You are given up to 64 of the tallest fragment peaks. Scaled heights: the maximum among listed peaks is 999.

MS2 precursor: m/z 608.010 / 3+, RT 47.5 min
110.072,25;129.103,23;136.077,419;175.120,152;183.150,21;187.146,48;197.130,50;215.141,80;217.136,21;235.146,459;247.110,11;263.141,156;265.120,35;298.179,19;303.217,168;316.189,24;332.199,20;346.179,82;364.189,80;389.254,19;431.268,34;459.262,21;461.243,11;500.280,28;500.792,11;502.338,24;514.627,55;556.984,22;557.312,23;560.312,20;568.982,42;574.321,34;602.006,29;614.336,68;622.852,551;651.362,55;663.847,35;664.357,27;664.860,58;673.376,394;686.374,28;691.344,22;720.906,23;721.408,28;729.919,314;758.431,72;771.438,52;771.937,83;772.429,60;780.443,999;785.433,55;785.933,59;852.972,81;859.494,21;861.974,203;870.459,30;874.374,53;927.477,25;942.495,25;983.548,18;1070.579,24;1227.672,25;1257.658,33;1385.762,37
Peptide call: VYTLTPFLANNREKR - 99%
Formula: C82H132N24O23 | Share of listed intensity explained: 83% | Observed mass: 1821.008 Da
Peak labels:
mz,ion
136.077,Imm-Y
175.120,y1
187.146,TL-CO internal
197.130,TL-H2O internal
215.141,TL internal
235.146,a2
247.110,YT-H2O internal
263.141,b2
265.120,YT internal
298.179,TLT-H2O internal
303.217,y2
316.189,TLT internal
332.199,FLA internal
346.179,b3-H2O
364.189,b3
459.262,b4-H2O
500.792,y8++
560.312,b5-H2O
574.321,y9++
602.006,p-H2O+++
614.336,y10-NH3++
622.852,y10++
664.860,y11-NH3++
673.376,y11++
721.408,y12-NH3++
729.919,y12++
771.438,y13-H2O++
771.937,y13-NH3++
780.443,y13++
852.972,y14-H2O++
861.974,y14++
870.459,y7-NH3
983.548,y8-NH3
1227.672,y10-NH3

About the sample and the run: The sample analysed here came from Homo sapiens. Enzyme used for proteolysis: trypsin. Dissociation method: HCD.